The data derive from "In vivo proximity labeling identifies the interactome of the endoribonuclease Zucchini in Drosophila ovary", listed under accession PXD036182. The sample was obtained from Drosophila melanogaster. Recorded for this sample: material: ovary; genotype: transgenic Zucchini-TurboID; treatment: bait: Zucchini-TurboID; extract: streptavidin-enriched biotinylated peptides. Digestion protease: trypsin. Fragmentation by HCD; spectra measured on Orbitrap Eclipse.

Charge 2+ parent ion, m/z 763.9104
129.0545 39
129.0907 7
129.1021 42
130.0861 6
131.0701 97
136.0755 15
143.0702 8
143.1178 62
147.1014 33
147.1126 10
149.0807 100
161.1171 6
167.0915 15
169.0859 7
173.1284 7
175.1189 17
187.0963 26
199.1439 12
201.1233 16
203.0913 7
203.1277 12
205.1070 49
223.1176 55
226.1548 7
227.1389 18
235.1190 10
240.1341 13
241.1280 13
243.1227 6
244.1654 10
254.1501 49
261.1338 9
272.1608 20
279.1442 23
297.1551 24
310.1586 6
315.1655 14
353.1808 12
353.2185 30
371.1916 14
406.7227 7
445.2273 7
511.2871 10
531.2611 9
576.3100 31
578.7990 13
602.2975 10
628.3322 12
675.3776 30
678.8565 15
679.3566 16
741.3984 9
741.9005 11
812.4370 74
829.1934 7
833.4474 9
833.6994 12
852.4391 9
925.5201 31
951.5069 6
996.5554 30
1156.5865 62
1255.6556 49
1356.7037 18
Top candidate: [Carbamidomethyl]-LTVC[Carbamidomethyl]ALHVTQTAR
Confidence in the match: 70%
Precursor neutral mass: 1525.806 Da
Ions assigned:
143.12  a_1
173.13  TV-CO internal
175.12  y_1
201.12  TV internal
244.17  a_2
254.15  b_2-H2O
272.16  b_2
353.22  b_3-H2O
406.72  y_7++
531.26  b_4
576.31  y_5
578.80  y_10++
602.30  b_5
628.33  y_11++
675.38  y_6
678.86  y_12++
679.36  y_12++ isotope
812.44  y_7
852.44  b_7
925.52  y_8
951.51  b_8
996.56  y_9
1156.59  y_10
1255.66  y_11
1356.70  y_12